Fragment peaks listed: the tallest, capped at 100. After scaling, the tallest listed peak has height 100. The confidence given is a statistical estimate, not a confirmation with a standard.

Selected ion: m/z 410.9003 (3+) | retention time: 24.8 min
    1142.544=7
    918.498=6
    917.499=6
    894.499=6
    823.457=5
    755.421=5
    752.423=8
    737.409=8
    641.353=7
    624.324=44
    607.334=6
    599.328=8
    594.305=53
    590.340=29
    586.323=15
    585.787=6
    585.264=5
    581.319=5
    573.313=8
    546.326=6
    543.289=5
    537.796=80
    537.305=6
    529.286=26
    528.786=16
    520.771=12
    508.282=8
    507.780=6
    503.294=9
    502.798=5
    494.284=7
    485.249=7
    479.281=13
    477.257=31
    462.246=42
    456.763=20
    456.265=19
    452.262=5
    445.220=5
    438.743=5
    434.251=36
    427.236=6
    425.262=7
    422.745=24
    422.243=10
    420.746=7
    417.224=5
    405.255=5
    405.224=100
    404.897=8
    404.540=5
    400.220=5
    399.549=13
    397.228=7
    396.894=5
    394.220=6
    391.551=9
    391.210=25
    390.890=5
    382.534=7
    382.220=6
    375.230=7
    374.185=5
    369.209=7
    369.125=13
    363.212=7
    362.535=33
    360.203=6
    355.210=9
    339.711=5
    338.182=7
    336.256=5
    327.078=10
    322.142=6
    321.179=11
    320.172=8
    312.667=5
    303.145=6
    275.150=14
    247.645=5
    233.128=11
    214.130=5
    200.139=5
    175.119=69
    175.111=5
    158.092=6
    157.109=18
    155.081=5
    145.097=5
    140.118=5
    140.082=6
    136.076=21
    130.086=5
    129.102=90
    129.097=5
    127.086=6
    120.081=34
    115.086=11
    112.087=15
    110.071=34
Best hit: RYAAKFYRR
Estimated probability: 99%
PTMs: none
Mass error: +0.7 ppm
Matched intensity: 55%
Bond coverage: 7 of 8
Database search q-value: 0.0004
Precursor neutral mass: 1229.679 Da
Fragment ions: p-NH3 3+ = 405.224, y8 2+ = 537.796, y1 = 175.119, y4-NH3 = 624.324, b4 = 462.246, a4 = 434.251, F immonium = 120.081, y3-NH3 = 477.257, b5 = 590.340, y8-NH3 2+ = 529.286, b3 = 391.210, Y immonium = 136.076, y7 2+ isotope = 456.763, y7 2+ = 456.265, y1-H2O = 157.109, b8 2+ = 528.786, R-NH3 immonium = 112.087, y4 2+ = 321.179, b6 = 737.409, p-H2O 3+ = 404.897, b2 = 320.172, y5-NH3 = 752.423, b5-NH3 = 573.313, a3 = 363.212, b6 2+ = 369.209, y3 = 494.284, y4 = 641.353, y6 2+ = 420.746, b2-NH3 = 303.145, y1-NH3 = 158.092, y7-NH3 = 894.499, b6-H2O 2+ = 360.203, b3-NH3 = 374.185, y3 2+ = 247.645, b4-NH3 = 445.220, y4-NH3 2+ = 312.667, y6-NH3 = 823.457, int(AK) = 200.139

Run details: This one is from Homo sapiens. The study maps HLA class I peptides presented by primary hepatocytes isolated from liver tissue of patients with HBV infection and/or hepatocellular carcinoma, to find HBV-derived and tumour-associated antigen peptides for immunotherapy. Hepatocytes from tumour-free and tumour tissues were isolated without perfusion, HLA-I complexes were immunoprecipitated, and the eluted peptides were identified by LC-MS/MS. The sample: extract: HLA-I bound peptides (immunoprecipitation). Proteolytic digestion was not part of the sample preparation. The mass spectrometer used was Orbitrap Fusion Lumos, with HCD as the fragmentation method.